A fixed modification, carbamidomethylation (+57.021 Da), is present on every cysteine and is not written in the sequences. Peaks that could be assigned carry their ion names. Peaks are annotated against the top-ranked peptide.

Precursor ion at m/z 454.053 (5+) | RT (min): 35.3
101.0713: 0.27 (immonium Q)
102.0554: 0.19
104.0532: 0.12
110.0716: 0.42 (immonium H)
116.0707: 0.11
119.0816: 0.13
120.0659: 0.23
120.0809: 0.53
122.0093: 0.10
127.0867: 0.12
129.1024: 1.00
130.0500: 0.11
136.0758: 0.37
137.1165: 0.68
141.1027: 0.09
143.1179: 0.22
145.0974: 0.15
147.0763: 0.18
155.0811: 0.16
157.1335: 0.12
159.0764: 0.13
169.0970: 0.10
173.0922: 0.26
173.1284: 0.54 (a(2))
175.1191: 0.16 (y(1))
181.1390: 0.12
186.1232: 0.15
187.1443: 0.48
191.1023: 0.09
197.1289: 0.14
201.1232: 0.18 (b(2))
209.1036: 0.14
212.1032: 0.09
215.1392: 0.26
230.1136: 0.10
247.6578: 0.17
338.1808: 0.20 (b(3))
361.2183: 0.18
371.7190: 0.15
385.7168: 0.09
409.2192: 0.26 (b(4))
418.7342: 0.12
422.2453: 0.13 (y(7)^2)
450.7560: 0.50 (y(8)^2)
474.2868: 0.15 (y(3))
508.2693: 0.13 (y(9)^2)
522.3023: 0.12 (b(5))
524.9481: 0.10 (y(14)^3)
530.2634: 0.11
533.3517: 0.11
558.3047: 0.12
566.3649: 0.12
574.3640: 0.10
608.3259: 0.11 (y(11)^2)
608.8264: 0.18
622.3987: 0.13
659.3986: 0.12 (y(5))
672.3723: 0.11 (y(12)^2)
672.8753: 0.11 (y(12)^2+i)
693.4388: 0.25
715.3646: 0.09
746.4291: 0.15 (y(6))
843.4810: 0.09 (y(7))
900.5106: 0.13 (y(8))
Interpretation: TVHAITATQKTVDGPSGKLWR
Probability correct: 0.99
Modified residues: none | Cleavages seen: 14 of 20 | Organism: Homo sapiens | Neutral mass: 2265.229 Da | Residues the ladder does not order: T1-V2, T6-A7, T8-Q9, T11-V12, G17-K18, L19-W20

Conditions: The origin of the sample is Homo sapiens. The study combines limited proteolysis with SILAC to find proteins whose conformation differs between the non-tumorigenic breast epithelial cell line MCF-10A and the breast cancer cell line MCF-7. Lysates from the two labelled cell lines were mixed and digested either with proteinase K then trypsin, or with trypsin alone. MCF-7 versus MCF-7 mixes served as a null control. Sample details: strain: MCF-7; material: cell lysate; method: SILAC, Q Exactive; silac pair: MCF-7 vs MCF-7 control. The method of fragmentation was HCD.